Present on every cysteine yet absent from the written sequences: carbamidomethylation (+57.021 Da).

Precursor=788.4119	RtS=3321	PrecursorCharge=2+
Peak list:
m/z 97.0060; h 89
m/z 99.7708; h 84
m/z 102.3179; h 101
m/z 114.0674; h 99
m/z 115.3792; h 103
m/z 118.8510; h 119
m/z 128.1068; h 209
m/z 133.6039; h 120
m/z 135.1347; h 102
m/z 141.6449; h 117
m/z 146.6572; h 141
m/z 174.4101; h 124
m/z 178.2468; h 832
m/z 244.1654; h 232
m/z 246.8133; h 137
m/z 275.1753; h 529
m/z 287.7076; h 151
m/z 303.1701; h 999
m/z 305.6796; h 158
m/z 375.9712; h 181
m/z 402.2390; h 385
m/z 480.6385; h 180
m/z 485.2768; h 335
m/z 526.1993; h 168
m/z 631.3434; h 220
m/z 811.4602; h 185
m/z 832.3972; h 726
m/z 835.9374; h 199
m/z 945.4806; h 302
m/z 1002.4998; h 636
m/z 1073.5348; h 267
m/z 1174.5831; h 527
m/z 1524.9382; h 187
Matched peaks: 244.1654 -> y2, 832.3972 -> y9, 945.4806 -> y10, 1002.4998 -> y11, 1073.5348 -> y12, 1174.5831 -> y13, 303.1701 -> b2, 402.2390 -> b3, 631.3434 -> b6, 485.2768 -> b4-H2O, 128.1068 -> a1, 275.1753 -> a2
Best hit: [+42.0106]-LFVTAGLGGMSGAQPK, probability 40%; or none of these, probability 60%
Observed mass: 1574.809 Da

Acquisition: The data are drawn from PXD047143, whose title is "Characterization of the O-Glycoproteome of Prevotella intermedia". Derived from Prevotella intermedia ATCC 25611 = DSM 20706. Sample details: strain: ATCC 25611. Digestion enzyme: trypsin. Acquisition instrument: Orbitrap Fusion Lumos.